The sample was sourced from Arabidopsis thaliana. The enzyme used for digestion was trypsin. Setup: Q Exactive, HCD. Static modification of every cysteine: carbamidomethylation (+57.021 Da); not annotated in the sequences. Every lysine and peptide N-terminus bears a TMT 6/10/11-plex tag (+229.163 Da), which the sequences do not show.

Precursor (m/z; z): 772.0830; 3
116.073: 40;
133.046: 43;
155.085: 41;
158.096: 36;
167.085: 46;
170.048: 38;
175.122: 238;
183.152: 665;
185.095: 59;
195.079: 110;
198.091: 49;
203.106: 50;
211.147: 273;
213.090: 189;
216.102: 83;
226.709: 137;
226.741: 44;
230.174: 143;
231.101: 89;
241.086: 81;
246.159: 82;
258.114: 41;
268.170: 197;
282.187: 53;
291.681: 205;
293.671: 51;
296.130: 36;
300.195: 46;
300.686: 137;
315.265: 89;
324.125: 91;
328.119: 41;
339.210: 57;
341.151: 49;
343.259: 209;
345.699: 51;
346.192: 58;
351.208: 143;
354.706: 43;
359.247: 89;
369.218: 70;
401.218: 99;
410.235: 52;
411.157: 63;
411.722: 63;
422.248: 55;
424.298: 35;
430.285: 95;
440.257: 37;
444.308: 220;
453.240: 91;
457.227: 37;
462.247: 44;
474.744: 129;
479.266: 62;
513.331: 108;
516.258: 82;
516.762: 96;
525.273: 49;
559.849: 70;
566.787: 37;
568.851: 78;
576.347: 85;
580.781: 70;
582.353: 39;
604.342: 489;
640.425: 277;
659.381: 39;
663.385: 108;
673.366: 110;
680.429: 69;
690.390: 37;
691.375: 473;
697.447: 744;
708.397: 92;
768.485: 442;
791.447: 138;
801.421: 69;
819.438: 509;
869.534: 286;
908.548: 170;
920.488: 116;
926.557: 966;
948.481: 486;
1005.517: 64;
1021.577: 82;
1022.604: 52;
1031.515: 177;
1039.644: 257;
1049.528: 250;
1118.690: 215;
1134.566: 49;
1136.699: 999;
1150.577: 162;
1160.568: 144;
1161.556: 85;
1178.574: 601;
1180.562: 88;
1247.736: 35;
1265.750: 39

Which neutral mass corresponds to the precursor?
2313.227 Da, calculated as (m/z − 1.00728) × 3.

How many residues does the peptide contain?
Residue count: 20.

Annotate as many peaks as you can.
mz,ion
175.12,y1 +R
246.16,y2 +A
359.25,y3 +L
430.29,y4 +A
640.43,y6 +PL
697.45,y7 +G
768.49,y8 +A
869.53,y9 +T
926.56,y10 +G
1039.64,y11 +L
1136.70,y12 +P
568.85,y12 2+
1265.75,y13 +E
343.26,b1 +I
444.31,b2 +T
604.34,b3 +C
691.38,b4 +S
819.44,b5 +Q
948.48,b6 +E
1049.53,b7 +T
1178.57,b8 +E
158.10,y1-NH3
908.55,y10-H2O
1118.69,y12-H2O
559.85,y12-H2O 2+
1247.74,y13-H2O
673.37,b4-H2O
801.42,b5-H2O
1031.52,b7-H2O
1160.57,b8-H2O
1161.56,b8-NH3
315.27,a1
576.35,a3
663.39,a4
791.45,a5
920.49,a6
1150.58,a8
155.09,internal GP
183.15,internal PL-CO
198.09,internal SQ-H2O
203.11,internal ET-CO
211.15,internal PL
213.09,internal ET-H2O
216.10,internal SQ
231.10,internal ET
258.11,internal QE
268.17,internal PLG
282.19,internal PLA
339.21,internal AGPL
369.22,internal PLGT
440.26,internal PLGTA
133.05,immonium C(cam)
230.17,tag ion

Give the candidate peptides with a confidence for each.
1) ITCSQETEPLGTAGPLALAR | probable

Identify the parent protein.
Mannose-1-phosphate guanylyltransferase 1 (CYT1, O22287), residues 75 to 94 (not unique: other genes encoding it, 2).